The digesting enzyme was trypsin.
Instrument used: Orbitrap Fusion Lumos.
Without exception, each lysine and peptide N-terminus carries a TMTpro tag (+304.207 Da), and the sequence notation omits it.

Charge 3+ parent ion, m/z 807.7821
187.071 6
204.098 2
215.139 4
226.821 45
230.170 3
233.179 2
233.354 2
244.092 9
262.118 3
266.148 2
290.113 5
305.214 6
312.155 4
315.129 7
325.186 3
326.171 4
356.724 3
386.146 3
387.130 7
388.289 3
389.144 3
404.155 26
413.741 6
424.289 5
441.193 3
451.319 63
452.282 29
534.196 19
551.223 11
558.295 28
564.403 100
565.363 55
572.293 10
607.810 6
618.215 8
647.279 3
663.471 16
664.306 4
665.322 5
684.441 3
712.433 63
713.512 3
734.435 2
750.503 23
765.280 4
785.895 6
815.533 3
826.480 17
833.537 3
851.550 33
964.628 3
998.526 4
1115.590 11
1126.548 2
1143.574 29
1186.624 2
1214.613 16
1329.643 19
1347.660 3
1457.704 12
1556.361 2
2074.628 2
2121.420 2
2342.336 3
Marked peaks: int AD at 187.071, int IT at 215.139, int DQ at 244.092, int FN at 262.118, intact tag at 305.214, int ADQ at 315.129, int N(-17.03)GYA at 389.144, a1 at 424.289, y1 at 451.319, b1 at 452.282, y2 at 564.403, b2 at 565.363, y3 at 663.471, a3 at 684.441, b3 at 712.433, y4 at 750.503, b4 at 826.480, y5-H2O at 833.537, y5 at 851.550, y6 at 964.628, b7-NH3 at 1126.548, b7 at 1143.574, a8 at 1186.624, b8 at 1214.613, b9 at 1329.643, b10 at 1457.704
Proposed peptide: FLFNN(-17.03)GYADQITSVLK
Confidence in the match: 70%
Precursor neutral mass: 2420.324 Da